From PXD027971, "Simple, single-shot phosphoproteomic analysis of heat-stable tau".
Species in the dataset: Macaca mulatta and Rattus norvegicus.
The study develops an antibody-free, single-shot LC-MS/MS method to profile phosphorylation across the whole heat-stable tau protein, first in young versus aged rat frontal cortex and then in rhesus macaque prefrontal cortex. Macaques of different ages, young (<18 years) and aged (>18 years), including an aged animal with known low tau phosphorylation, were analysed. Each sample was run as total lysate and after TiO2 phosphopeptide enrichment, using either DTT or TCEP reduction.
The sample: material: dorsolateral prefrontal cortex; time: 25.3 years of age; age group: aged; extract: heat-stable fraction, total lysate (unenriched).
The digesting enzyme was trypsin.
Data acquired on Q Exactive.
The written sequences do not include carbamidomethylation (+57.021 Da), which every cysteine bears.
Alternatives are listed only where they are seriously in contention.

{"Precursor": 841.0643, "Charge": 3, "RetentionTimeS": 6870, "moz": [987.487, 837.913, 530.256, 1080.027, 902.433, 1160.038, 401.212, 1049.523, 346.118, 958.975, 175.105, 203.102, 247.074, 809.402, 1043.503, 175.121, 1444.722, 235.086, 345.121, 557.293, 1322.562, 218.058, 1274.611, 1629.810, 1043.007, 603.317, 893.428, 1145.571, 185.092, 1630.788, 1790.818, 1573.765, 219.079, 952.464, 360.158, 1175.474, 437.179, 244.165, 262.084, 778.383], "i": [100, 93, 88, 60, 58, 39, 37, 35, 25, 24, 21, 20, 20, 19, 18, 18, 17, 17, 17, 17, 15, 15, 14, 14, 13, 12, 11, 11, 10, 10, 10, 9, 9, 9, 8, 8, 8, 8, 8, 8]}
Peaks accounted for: 175.11 is a2+, 175.12 is y1+, 185.09 is b2-H2O+, 203.10 is b2+, 218.06 is internal-CG, 262.08 is internal-TC, 345.12 is b3-H2O+, 346.12 is internal-CGQ, 401.21 is y3+, 530.26 is y4+, 603.32 is y10++, 809.40 is y13++, 837.91 is y14++, 893.43 is y15-H2O++, 902.43 is y15++, 952.46 is y8+, 958.98 is y16++, 987.49 is y17++, 1043.01 is y18-NH3++, 1043.50 is y18-NH3++ isotope, 1049.52 is y9+, 1080.03 is y19++, 1160.04 is y20++
Best match: TTCGQGLEGPWERPPPLDEPER (near certain)
PTMs: only the fixed ones | Molecular formula: C108H165N31O37S | Intensity explained: 79% | Backbone bonds with an ion: 13 of 21 | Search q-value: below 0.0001